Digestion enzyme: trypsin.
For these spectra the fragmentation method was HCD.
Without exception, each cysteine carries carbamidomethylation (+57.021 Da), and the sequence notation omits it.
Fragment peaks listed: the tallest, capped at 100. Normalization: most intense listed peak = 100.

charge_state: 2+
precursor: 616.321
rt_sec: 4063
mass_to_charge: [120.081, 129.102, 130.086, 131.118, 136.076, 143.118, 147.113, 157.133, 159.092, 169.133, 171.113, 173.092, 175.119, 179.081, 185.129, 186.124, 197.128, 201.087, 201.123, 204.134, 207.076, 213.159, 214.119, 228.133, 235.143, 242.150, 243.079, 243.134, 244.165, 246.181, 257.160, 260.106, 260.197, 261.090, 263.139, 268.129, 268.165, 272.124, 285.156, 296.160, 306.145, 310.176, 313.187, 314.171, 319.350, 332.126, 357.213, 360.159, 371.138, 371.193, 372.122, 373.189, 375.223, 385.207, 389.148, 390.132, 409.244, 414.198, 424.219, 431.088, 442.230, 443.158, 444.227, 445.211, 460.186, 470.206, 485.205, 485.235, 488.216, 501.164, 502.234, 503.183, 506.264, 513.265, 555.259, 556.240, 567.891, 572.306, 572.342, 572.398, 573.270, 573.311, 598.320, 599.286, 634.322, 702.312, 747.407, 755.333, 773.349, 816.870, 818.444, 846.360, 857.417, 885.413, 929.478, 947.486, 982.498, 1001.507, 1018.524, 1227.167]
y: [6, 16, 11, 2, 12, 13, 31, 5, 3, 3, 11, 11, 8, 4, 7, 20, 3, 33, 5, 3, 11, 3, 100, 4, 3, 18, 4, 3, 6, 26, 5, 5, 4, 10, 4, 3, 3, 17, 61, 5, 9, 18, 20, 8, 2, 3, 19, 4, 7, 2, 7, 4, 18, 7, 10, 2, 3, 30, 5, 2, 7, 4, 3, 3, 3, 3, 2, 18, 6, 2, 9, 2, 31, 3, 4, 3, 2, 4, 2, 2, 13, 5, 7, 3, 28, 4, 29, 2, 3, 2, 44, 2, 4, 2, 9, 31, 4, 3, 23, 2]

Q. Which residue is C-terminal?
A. It is lysine (K).

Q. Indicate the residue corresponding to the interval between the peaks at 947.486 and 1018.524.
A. The interval measures 71.038 and matches alanine (A), residue mass 71.037.

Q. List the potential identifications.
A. (+43.01)-GLAEALQMEVK
Certainty: 99%

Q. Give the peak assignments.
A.
129.102: y1-H2O
130.086: y1-NH3
147.113: y1
157.133: int LA-CO
173.092: int AE-CO
185.129: int LA
186.124: a2
201.087: int AE
214.119: b2
242.150: int LQ
243.079: int ME-H2O
246.181: y2
257.160: a3
260.106: int QM
261.090: int ME
272.124: int AEA
285.156: b3
296.160: int LAE-H2O
313.187: int ALQ
314.171: int LAE
357.213: y3-H2O
360.159: int MEV
371.138: int QME-H2O
373.189: int LQM
375.223: y3
385.207: int LAEA
389.148: int QME
414.198: b4
442.230: int EALQ
444.227: int ALQM
485.235: b5
488.216: int QMEV
502.234: int LQME
506.264: y4
598.320: b6
634.322: y5
747.407: y6
818.444: y7
857.417: b8
929.478: y8-H2O
947.486: y8
1018.524: y9